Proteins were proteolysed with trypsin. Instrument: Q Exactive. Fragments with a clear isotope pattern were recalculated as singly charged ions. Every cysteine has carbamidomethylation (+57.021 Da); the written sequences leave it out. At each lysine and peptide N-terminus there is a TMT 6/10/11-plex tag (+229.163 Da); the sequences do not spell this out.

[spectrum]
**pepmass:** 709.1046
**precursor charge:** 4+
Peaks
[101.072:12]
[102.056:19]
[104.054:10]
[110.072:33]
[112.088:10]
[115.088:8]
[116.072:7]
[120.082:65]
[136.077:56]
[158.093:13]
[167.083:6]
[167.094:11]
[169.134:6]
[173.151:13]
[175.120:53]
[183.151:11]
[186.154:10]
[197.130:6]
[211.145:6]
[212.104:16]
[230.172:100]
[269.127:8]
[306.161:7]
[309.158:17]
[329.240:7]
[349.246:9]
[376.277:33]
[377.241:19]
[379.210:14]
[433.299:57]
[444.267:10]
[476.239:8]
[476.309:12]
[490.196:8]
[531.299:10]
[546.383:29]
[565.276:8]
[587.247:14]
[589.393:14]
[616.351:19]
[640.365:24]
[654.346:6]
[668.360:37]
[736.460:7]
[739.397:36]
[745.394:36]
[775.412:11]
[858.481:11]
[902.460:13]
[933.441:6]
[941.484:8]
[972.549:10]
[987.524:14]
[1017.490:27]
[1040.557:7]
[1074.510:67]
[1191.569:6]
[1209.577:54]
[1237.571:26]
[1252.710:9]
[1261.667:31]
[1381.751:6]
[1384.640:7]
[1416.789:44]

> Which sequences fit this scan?
VDSHAYDGYFVPPNYDSMIGK
ID confidence: confident, 99%

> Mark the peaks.
230.172 [cleaved tag], 1074.510 [b8], 120.082 [imm. F], 433.299 [y2], 136.077 [imm. Y], 1209.577 [a9], 668.360 [b4], 739.397 [b5], 110.072 [imm. H], 376.277 [y1], 546.383 [y3], 1017.490 [b7], 1237.571 [b9], 640.365 [a4], 309.158 [int PPN], 212.104 [int PN], 587.247 [int PPNYD], 902.460 [b6], 531.299 [b3], 444.267 [b2], 104.054 [imm. M], 490.196 [int PNYD], 1384.640 [b10], 329.240 [b1], 169.134 [int VP-28], 197.130 [int VP]

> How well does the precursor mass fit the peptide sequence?
Referenced to the computed m/z of 709.1031, the error is +2.1 ppm.

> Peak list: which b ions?
b1, b2, b3, b4, b5, b6, b7, b8, b9 and b10.

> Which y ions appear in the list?
y1, y2 and y3.

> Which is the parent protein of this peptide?
Biotin carboxylase (accC2, Q0K6X4), residues 367 to 387.